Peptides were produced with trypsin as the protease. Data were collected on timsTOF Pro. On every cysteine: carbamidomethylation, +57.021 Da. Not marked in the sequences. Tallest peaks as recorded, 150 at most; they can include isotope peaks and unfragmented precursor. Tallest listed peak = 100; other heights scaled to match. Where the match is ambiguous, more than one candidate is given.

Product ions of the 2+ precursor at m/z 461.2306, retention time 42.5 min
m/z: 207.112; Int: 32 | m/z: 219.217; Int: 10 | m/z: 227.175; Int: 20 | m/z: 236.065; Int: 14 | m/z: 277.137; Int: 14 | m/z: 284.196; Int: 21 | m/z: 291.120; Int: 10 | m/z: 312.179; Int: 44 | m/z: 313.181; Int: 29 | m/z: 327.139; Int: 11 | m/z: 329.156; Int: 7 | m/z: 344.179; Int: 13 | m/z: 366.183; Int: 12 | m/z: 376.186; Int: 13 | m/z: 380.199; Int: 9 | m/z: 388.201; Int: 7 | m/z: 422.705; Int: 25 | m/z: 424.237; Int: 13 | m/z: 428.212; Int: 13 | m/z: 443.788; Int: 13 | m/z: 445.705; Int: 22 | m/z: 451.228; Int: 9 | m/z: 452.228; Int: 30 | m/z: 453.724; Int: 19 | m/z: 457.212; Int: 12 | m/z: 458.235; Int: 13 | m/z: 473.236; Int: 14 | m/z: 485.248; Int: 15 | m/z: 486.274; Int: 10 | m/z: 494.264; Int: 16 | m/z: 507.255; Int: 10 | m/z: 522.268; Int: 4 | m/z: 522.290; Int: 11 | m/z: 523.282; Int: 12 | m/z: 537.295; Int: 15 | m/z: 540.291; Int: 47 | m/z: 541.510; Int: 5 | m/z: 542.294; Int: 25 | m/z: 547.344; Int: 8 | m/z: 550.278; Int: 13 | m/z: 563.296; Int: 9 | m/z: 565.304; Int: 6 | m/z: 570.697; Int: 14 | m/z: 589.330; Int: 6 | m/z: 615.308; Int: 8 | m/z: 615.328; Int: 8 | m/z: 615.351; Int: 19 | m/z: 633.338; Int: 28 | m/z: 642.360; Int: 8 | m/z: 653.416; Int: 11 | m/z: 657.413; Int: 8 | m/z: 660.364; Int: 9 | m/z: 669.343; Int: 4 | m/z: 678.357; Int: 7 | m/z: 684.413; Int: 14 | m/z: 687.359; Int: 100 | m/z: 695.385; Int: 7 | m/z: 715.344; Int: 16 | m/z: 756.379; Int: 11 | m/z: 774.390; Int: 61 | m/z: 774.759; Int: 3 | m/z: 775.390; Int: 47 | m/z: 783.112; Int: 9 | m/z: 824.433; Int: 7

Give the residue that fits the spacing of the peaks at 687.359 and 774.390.
For a gap of 87.031, the match is serine (S), with residue mass 87.032.

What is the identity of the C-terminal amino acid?
R, arginine.

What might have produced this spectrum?
FSFLDHR - high

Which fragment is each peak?
mz,ion
207.112,a2
312.179,y2
344.179,y5²⁺
376.186,int. FLD
452.228,precursor-H2O²⁺
540.291,y4
669.343,y5-H2O
687.359,y5
756.379,y6-H2O
774.390,y6
775.390,y6 M+1

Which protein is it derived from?
Translocation and assembly module TamB C-terminal domain-containing protein (SAMN05444388_10262, A0A1M5IEC4), residues 181 to 187; it is shared, with other genes numbering 1.